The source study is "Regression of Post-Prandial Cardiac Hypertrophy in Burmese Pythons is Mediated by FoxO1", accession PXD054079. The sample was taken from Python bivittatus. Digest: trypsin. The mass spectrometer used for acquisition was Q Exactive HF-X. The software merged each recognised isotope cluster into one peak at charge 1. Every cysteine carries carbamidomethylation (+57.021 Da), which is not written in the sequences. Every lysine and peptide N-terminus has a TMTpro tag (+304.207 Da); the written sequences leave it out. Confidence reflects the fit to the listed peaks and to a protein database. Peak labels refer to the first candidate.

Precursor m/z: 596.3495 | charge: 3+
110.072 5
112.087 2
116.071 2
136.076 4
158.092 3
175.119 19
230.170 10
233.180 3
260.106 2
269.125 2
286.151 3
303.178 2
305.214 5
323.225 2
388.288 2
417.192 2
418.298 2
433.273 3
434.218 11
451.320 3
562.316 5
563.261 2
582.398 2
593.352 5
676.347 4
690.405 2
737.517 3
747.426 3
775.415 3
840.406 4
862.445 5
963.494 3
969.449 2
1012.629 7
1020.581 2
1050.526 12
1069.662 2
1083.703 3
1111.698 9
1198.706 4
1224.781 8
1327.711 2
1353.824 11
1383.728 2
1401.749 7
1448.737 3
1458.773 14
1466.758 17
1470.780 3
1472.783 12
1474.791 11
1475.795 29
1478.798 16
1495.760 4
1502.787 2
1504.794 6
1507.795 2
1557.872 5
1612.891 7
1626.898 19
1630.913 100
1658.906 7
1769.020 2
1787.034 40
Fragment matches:
- R-NH3 immonium, 112.087
- y1-NH3, 158.092
- y1, 175.119
- y2-NH3, 286.151
- y2, 303.178
- cleaved tag, 305.214
- y3-NH3, 417.192
- y3, 434.218
- y4, 563.261
- y5, 676.347
- b1, 737.517
- y6, 775.415
- y7, 862.445
- y8, 963.494
- b4, 1012.629
- y9, 1050.526
- a5, 1083.703
- b5, 1111.698
- b6, 1224.781
- b7, 1353.824
- prec, 1787.034
Call: KSTSVLEMQR 0.99
PTMs: only the fixed ones; Elemental formula: C64[13C]14H137N17[15N]4O23S; Calculated mass: 1786.0268 Da; Precursor error: -0.1 ppm; Intensity explained: 32%; Bonds covered: 9 of 9; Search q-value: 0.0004; From protein: PDZ and LIM domain protein 5-like (LOC103062788, A0A9F2WB60); Protein positions: 229-238; Taxon: Python bivittatus